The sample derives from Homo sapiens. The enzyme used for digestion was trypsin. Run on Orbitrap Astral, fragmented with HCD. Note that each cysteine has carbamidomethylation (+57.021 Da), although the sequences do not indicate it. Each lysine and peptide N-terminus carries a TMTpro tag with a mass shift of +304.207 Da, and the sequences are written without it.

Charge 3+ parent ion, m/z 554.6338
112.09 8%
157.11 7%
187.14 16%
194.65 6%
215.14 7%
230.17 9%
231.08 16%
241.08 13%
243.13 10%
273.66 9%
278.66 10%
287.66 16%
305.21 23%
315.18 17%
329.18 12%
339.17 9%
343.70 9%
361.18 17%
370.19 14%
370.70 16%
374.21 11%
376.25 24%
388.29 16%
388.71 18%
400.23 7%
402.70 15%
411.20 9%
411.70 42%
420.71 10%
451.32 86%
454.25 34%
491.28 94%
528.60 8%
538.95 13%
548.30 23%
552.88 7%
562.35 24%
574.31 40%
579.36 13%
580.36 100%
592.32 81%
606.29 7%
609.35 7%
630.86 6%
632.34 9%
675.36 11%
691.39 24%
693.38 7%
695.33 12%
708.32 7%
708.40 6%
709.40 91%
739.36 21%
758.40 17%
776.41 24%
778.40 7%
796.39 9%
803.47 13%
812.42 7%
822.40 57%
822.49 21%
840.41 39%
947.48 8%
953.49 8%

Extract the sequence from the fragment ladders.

The precursor at m/z 554.6338 with charge 3+ has a neutral mass of 1660.880 Da.

For the y series, read from the C-terminus and start from water plus a proton (19.018):
y1 451.32: +432.30 = K(+304.21)
y2 580.36: +129.04 = E
y3 709.40: +129.04 = E
y4 822.49: +113.09 = L/I
Beyond the last y ion, up to the whole peptide (MH+): 839.40 = an unassigned stretch

b ladder, starting at 1.007 for a proton, read from the N-terminus:
b1 376.25: +375.24 = A with the terminal +304.21
b2 491.28: +115.03 = D
b3 592.32: +101.04 = T
b4 739.36: +147.04 = M(+15.99)
b5 840.41: +101.05 = T
b6 953.49: +113.08 = L/I
The gap from the last b ion to the whole peptide (MH+, less water) is 690.39, which corresponds to an unassigned stretch

Record: peptide ADTM[Oxidation]TLEEK, matched; mass 1660.884 Da, calculated. Caveat: nothing in these steps tells L from I.

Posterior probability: 99%
Explained peaks:
187.14,int TL-CO
215.14,int TL
243.13,int LE
305.21,intact tag
376.25,b1
451.32,y1
491.28,b2
562.35,y2-H2O
574.31,b3-H2O
580.36,y2
592.32,b3
675.36,b4-CH4SO
691.39,y3-H2O
709.40,y3
739.36,b4
776.41,b5-CH4SO
822.40,b5-H2O
822.49,y4
840.41,b5
953.49,b6